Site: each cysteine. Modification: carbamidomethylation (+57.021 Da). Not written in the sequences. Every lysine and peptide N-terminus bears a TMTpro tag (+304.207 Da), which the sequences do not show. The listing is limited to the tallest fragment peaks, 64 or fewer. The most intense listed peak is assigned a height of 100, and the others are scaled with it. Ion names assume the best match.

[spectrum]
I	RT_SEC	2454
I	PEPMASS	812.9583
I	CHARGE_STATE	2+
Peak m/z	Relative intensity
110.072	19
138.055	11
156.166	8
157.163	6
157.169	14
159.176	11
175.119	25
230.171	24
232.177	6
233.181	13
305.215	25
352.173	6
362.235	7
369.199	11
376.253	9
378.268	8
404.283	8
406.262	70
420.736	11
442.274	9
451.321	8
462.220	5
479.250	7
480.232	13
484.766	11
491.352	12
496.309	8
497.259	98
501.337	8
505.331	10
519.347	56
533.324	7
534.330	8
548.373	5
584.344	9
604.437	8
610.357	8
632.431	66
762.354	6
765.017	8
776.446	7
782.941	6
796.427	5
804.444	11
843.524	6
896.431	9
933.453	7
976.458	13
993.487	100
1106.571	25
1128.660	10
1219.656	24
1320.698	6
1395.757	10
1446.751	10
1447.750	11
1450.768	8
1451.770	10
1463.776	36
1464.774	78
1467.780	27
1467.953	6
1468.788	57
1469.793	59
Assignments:
immonium H 110.072
y1 175.119
intact tag 305.215
y3-NH3 352.173
y3 369.199
a1 378.268
b1 406.262
y4-H2O 479.250
y4-NH3 480.232
a2 491.352
y4 497.259
b2-H2O 501.337
b2 519.347
a3 604.437
b3 632.431
precursor-NH3^2 804.444
b6 843.524
y9 896.431
y10-NH3 976.458
y10 993.487
y11 1106.571
b9 1128.660
y12 1219.656
Matches: {"TILPGGVADQHGR": 0.99}
Mods: only the fixed ones
Theoretical neutral mass: 1623.9017 Da
Mass error: +0.2 ppm
Matched intensity: 52%
Protein's organism: Homo sapiens
Residues whose order the peaks leave open: V7-D9, H11-G12

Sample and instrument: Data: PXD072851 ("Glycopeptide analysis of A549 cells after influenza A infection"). Host proteins cross-linked to influenza A haemagglutinin were knocked down by siRNA in A549 cells, and the effect on the host proteome and on haemagglutinin glycosylation after infection was measured. Full proteome and glycopeptide-enriched samples were TMT-labelled, pooled and pre-fractionated before LC-MS/MS; these runs are full-proteome fractions of one TMT set. Recorded for this sample: organism: Homo sapiens; influenza A virus; strain: A549; material: cells; fraction: F13. Digested with trypsin. MS/MS fragmentation: HCD.